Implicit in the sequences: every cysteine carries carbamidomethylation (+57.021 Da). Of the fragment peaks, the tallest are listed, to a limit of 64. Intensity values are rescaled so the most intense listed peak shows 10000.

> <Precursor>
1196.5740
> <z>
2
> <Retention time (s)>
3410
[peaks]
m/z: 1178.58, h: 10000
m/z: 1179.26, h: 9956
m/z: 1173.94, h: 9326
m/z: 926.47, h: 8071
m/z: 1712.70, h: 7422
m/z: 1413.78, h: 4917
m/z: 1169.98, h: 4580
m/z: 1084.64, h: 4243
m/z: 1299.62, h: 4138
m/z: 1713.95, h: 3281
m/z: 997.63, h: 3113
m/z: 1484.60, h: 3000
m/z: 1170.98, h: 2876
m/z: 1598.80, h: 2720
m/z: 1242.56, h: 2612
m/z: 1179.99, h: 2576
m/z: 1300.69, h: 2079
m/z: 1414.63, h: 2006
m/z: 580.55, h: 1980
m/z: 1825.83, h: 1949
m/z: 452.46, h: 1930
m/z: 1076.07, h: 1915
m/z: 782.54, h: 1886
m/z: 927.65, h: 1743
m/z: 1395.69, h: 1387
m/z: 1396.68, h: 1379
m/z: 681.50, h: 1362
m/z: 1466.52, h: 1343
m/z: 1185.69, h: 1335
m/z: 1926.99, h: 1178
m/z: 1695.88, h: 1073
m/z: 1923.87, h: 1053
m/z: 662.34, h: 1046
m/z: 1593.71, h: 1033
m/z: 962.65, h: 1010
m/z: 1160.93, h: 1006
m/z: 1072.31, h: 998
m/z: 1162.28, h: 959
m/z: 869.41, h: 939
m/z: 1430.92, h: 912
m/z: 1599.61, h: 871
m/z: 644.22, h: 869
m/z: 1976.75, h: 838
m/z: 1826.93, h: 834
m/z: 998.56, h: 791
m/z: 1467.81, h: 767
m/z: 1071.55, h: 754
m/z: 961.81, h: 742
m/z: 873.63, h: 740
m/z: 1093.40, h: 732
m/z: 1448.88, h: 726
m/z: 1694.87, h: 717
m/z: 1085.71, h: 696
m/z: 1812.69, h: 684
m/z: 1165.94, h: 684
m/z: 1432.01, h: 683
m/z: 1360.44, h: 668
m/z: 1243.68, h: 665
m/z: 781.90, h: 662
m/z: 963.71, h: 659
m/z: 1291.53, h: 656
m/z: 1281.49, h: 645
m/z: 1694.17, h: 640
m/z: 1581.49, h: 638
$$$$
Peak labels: 452.46 -> y(4), 580.55 -> y(6), 662.34 -> b(6)-H2O, 681.50 -> y(7), 782.54 -> y(8), 869.41 -> y(9), 926.47 -> y(10), 927.65 -> y(10)+i, 962.65 -> b(9)-NH3, 963.71 -> b(9)-NH3+i, 997.63 -> y(11), 998.56 -> y(11)+i, 1071.55 -> y(23)^2, 1084.64 -> y(12), 1085.71 -> y(12)+i, 1093.40 -> b(10), 1185.69 -> y(13), 1242.56 -> y(14), 1243.68 -> y(14)+i, 1281.49 -> y(15)-H2O, 1291.53 -> b(13)-NH3, 1299.62 -> y(15), 1300.69 -> y(15)+i, 1395.69 -> b(14), 1396.68 -> b(14)+i, 1413.78 -> y(16), 1414.63 -> y(16)+i, 1448.88 -> b(15)-H2O, 1466.52 -> b(15), 1467.81 -> y(17)-NH3, 1484.60 -> y(17), 1593.71 -> b(17)-NH3, 1598.80 -> y(18), 1599.61 -> y(18)+i, 1695.88 -> y(19)-NH3, 1712.70 -> y(19), 1812.69 -> b(19), 1825.83 -> y(20), 1826.93 -> y(20)+i, 1923.87 -> b(21)-NH3, 1926.99 -> y(21)
ID: YSNTTINNANGGTSAGSTTGAALSR[Label:13C(6)] (confidence 99%)
Modifications: a heavy SILAC label on R25
Formula: C89[13C]6H156N32O40
Calculated monoisotopic mass: 2391.1358 Da
Precursor mass error: -1.0 ppm
Backbone bonds with an ion: 18 of 24
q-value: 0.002
Source protein: Protein VHS2 (VHS2, P40463)
Precursor neutral mass: 2391.133 Da

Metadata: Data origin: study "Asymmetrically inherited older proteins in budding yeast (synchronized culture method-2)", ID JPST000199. organism=Saccharomyces cerevisiae. The study seeks yeast proteins whose older copies are preferentially retained by mother cells at division, which may contribute to replicative aging. Virgin G1 cells were grown through one synchronized cycle while newly synthesized proteins were labelled with stable-isotope amino acids; mother and daughter cells were then separated and their proteomes analysed in three datasets, each fractionated. Sample details: run type: fraction series; material: daughter cells; time: one synchronized cell cycle from virgin G1 cells; fraction: 21. Enzyme: trypsin. The instrument used was LTQ Orbitrap. MS2 resolution: low (0.5 m/z tolerance).